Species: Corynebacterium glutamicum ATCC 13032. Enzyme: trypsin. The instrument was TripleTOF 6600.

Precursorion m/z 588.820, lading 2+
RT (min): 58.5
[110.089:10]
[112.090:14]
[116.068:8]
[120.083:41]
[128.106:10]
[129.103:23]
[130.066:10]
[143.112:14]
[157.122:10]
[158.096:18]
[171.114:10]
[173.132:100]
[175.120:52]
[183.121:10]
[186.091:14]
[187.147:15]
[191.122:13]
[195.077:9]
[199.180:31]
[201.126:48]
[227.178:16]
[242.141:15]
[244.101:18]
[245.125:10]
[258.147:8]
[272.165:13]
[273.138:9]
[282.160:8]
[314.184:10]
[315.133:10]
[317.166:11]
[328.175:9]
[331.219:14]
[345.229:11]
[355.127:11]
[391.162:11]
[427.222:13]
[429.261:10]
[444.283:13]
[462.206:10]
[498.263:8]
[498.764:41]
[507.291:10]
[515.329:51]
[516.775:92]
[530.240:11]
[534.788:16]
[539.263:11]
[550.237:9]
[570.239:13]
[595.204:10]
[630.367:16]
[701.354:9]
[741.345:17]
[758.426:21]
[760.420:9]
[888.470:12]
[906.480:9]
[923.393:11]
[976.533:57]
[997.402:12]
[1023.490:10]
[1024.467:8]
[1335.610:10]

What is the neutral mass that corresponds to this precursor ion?
Mass (neutral) 1175.625 Da, computed as (m/z − 1.00728) × 2.

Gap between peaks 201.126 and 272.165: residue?
The residue mass of alanine (A) is 71.037, which matches the gap of 71.039.

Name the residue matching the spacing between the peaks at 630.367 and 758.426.
Difference 128.059, in line with glutamine (Q) (residue mass 128.059).

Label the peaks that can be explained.
175.120 is y1, 331.219 is y3, 515.329 is y5, 630.367 is y6, 758.426 is y7, 976.533 is y9, 201.126 is b2, 272.165 is b3, 158.096 is y1-NH3, 314.184 is y3-NH3, 888.470 is y8-NH3, 173.132 is a2, 315.133 is int(QDA), 462.206 is int(AFQD), 120.083 is imm F

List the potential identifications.
1. TVAFQDALGVR | 0.99